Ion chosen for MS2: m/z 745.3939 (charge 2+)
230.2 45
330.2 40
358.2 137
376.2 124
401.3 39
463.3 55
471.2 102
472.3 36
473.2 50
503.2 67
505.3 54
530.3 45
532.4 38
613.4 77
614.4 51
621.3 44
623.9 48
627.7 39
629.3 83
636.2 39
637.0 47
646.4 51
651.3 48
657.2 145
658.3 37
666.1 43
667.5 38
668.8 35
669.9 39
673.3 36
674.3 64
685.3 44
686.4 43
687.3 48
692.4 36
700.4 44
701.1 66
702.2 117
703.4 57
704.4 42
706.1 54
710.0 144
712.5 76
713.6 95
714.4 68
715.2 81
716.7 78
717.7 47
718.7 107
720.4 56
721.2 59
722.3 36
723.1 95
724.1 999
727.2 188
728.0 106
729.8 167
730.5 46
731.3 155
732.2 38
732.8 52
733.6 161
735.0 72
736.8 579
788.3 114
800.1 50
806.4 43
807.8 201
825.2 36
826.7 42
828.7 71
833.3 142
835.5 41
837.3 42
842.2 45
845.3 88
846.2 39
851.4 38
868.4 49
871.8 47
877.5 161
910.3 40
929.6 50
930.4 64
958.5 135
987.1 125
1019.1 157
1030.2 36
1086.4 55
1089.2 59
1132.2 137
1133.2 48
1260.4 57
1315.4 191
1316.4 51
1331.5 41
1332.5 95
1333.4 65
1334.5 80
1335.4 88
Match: [TMT6plex]-QLWMGLQNDR, confident
Modifications: a TMT 6/10/11-plex tag on the N-terminus | Monoisotopic mass: 1488.7710 Da | Error: +1.5 ppm | Share of listed intensity explained: 24% | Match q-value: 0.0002 | From protein: Autophagy protein 5 (ATG5, Q9H1Y0) | Position in protein: 152-161 | Measured neutral mass: 1488.773 Da
Fragment assignments: 736.8 p-H2O++, 1315.4 b9+, 657.2 b3+, 833.3 y7+, 358.2 b1+, 958.5 b6+, 702.2 y6+, 788.3 b4+, 471.2 b2+, 845.3 b5+, 629.3 a3+, 930.4 a6+, 1086.4 b7+, 1316.4 b9+ isotope, 846.2 b5+ isotope, 658.3 b3+ isotope, 472.3 b2+ isotope

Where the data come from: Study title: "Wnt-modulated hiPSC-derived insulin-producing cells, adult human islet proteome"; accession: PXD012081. Taxonomy: Homo sapiens. Conditions of this sample: run type: fraction series; material: hiPSC-derived pancreatic endocrine cells and adult pancreatic islets (mixed in TMT pool); extract: basic pH reversed-phase peptide fraction. For digestion, trypsin was used. Acquired on Orbitrap Fusion with CID. MS2 resolution: low (0.5 m/z tolerance).